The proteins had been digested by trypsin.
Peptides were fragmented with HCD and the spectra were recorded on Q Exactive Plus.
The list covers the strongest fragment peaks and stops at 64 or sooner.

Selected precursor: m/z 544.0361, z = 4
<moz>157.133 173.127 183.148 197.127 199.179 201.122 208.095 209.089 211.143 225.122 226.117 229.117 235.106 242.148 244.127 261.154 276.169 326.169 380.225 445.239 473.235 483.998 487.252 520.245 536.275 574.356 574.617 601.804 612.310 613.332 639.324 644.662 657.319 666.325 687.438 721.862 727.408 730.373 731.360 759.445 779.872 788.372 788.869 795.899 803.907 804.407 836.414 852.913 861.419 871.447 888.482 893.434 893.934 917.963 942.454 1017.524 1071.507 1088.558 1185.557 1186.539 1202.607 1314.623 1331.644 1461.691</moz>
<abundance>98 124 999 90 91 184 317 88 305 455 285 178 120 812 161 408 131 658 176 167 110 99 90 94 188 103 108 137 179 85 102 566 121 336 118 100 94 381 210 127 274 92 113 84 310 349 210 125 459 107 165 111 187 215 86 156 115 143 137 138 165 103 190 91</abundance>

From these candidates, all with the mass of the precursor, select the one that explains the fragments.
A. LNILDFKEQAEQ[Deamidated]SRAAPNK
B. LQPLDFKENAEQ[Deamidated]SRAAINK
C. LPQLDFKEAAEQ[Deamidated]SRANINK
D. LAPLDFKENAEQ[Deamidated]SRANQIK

B - LQPLDFKENAEQ[Deamidated]SRAAINK.

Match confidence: firm, 99%
Peaks accounted for:
mz,ion
261.15,y2
759.45,y7
380.23,y7++
888.48,y8
1017.52,y9
1088.56,y10
1202.61,y11
601.80,y11++
1331.64,y12
666.33,y12++
730.37,y13++
487.25,y13+++
803.91,y14++
536.28,y14+++
861.42,y15++
574.62,y15+++
917.96,y16++
612.31,y16+++
644.66,y17+++
242.15,b2
244.13,y2-NH3
1314.62,y12-NH3
657.32,y12-H2O++
721.86,y13-NH3++
852.91,y15-NH3++
225.12,b2-NH3
183.15,int(PL-CO)
201.12,int(LD-CO)
211.14,int(PL)
226.12,int(QP)
229.12,int(LD)
276.17,int(FK)
326.17,int(PLD)
473.24,int(PLDF)
804.41,y14++ M+1